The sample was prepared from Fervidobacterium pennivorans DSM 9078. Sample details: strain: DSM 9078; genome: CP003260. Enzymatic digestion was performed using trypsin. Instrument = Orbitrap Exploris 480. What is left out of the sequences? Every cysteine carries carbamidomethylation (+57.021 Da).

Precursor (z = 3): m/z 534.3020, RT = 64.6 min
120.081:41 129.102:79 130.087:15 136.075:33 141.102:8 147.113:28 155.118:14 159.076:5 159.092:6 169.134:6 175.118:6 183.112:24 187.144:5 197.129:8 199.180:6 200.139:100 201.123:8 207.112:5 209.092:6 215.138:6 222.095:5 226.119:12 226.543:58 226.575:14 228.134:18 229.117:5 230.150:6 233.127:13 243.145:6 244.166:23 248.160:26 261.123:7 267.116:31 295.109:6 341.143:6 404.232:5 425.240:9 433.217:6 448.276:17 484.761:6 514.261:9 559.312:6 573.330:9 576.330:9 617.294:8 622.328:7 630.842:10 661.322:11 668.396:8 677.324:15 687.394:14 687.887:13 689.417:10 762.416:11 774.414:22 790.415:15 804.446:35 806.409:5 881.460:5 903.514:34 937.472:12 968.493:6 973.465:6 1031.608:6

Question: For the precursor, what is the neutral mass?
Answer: First m/z − 1.00728, then × 3: 1599.884 Da.

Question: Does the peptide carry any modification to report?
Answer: Modifications to report: none.

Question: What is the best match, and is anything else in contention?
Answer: NLLDNKVDLQSITK 0.99

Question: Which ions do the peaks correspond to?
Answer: a2 = 200.139, y1-H2O = 129.102, y7 = 804.446, y8 = 903.514, y1 = 147.113, y2 = 248.160, b2 = 228.134, y4 = 448.276, y1-NH3 = 130.087, y6 = 689.417, y11^2 = 630.842, y10^2 = 573.330, y5 = 576.330, y11-NH3^2 = 622.328, y2-H2O = 230.150, y5-NH3 = 559.312, y9 = 1031.608

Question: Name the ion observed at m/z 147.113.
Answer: m/z 147.113 is labelled y1, which refers to the last residue (K), charge 1+.

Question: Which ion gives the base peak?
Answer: The m/z 200.139 peak is a2, meaning the first 2 residues (NL), charge 1+, minus CO.

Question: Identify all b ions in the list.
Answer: b2.

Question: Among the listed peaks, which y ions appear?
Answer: y1, y2, y4, y5, y6, y7, y8, y9, y10 and y11.